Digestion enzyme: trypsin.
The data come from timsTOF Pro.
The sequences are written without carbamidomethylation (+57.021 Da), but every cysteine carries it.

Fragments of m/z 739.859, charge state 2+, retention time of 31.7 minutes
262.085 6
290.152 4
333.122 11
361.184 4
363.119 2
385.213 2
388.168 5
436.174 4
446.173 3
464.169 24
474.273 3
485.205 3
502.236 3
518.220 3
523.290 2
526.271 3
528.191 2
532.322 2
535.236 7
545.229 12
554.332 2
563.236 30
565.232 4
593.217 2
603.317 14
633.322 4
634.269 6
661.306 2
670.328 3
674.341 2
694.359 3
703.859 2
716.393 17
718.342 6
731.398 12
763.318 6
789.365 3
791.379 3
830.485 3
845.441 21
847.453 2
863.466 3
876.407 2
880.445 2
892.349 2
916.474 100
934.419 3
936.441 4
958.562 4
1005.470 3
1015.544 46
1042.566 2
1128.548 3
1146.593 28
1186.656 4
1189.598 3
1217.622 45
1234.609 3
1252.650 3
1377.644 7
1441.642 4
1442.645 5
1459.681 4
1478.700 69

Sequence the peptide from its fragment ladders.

Precursor m/z = 739.859, charge = 2+, neutral mass = 1477.703 Da.

Beginning at water plus a proton (19.018), read the y ions from the C-terminus:
y ion 474.273: +455.255 = a gap of unknown composition
y ion 603.317: +129.044 = E
y ion 716.393: +113.076 = L/I
y ion 845.441: +129.048 = E
y ion 916.474: +71.033 = A
y ion 1015.544: +99.070 = V
y ion 1146.593: +131.049 = M
y ion 1217.622: +71.029 = A
y ion 1377.644: +160.022 = C(+57.02)
MH+ - last y ion: 101.07 = T

b series | from N-terminus | start H+ (1.007):
b2 262.085: +261.078 = tentatively C(+57.02) + T, or M(+15.99) + N, order unknown
b3 333.122: +71.037 = A
b4 464.169: +131.047 = M
b5 563.236: +99.067 = V
b6 634.269: +71.033 = A
b7 763.318: +129.049 = E
b8 876.407: +113.089 = L/I

Sequence with mass gaps: TCAMVAELE[gap 455.255]. Read L as L or I.

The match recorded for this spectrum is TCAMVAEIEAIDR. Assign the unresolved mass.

AIDR accounts for the 455.255 gap (calc. 455.249).
Total: 1477.691 Da calculated, 1477.703 Da from the precursor.

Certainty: confident, 98%
Peak annotations: {"b2": 262.085, "b3": 333.122, "int CAM": 363.119, "y3-H2O": 385.213, "b4": 464.169, "y4": 474.273, "a5": 535.236, "b5-H2O": 545.229, "b5": 563.236, "y5": 603.317, "b6": 634.269, "y6": 716.393, "b7": 763.318, "y7": 845.441, "b8": 876.407, "y8": 916.474, "y9": 1015.544, "y10": 1146.593, "y11": 1217.622, "y12": 1377.644, "precursor": 1478.700}